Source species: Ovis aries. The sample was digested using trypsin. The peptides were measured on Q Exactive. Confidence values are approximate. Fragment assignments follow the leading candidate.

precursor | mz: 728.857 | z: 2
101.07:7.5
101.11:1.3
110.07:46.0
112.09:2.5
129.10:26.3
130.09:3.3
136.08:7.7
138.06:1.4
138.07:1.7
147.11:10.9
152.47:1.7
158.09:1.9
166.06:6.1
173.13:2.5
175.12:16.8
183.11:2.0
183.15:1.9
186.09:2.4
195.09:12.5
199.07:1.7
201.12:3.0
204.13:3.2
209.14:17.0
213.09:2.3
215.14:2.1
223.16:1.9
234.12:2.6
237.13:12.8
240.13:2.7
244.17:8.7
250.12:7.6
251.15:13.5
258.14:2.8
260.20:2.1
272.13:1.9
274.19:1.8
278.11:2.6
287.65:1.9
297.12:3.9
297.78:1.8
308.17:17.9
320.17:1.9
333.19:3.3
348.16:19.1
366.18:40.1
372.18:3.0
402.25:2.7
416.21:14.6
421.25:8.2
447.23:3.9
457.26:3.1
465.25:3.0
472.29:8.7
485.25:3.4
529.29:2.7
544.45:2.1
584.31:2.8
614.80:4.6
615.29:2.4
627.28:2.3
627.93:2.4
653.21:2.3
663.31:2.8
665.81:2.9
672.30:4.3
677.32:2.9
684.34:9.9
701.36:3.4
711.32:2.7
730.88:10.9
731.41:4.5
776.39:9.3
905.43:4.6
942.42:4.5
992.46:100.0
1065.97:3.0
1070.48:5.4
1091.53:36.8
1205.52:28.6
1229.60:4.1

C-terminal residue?
R (arginine).

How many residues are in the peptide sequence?
Residues: 13.

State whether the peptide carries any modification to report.
No, none.

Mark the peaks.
{"175.12": "y1 +R", "333.19": "y3 +SA", "447.23": "y4 +N", "677.32": "y6 +TE", "776.39": "y7 +V", "905.43": "y8 +E", "992.46": "y9 +S", "1091.53": "y10 +V", "614.80": "y11++ +H", "366.18": "b3 +EVH", "158.09": "y1-NH3", "348.16": "b3-H2O", "663.31": "b6-H2O", "201.12": "a2", "209.14": "VH-CO internal", "237.13": "VH internal", "110.07": "imm H", "112.09": "imm R-NH3"}

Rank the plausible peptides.
EVHVSEVTENSAR
Chance of being right: 99%

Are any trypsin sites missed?
It has none.

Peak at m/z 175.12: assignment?
For m/z 175.12, the assignment is y1: the last residue (R), charge 1+.

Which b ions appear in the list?
b3.